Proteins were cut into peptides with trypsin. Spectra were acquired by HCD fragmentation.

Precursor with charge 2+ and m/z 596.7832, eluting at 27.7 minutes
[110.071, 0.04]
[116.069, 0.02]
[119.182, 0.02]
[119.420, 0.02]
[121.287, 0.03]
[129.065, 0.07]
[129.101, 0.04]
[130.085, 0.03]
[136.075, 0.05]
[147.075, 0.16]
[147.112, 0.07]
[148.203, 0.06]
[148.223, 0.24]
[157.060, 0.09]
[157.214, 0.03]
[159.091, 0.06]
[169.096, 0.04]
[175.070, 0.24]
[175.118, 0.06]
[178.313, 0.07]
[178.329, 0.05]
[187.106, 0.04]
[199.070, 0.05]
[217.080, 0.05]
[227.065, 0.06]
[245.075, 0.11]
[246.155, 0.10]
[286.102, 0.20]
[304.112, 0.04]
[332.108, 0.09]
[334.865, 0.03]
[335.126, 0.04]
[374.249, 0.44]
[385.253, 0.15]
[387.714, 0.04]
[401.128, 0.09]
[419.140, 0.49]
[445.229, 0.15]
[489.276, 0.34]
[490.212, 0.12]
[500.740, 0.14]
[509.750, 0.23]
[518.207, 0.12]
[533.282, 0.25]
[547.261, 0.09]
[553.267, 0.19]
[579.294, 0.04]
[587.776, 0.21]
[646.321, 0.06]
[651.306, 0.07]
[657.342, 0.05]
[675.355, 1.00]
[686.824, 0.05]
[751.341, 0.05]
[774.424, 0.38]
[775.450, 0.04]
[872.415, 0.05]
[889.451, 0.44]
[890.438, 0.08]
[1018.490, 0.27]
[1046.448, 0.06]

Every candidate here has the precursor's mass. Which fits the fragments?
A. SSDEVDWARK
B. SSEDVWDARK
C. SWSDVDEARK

Answer: B (SSEDVWDARK).

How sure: 0.99
Fragment assignments:
129.10	y1-H2O+
130.09	y1-NH3+
147.08	a2+
147.11	y1+
157.06	b2-H2O+
159.09	imm W
175.07	b2+
199.07	SE-H2O internal
217.08	SE internal
227.07	ED-H2O internal
245.08	ED internal
286.10	b3-H2O+
304.11	b3+
332.11	SED internal
374.25	y3+
387.71	y6++
401.13	b4-H2O+
419.14	b4+
445.23	y7++
489.28	y4+
490.21	a5+
500.74	y8-H2O++
509.75	y8++
518.21	b5+
553.27	y9++
587.78	parent-H2O++
657.34	y5-H2O+
675.36	y5+
774.42	y6+
872.42	y7-NH3+
889.45	y7+
1018.49	y8+
1046.45	b9+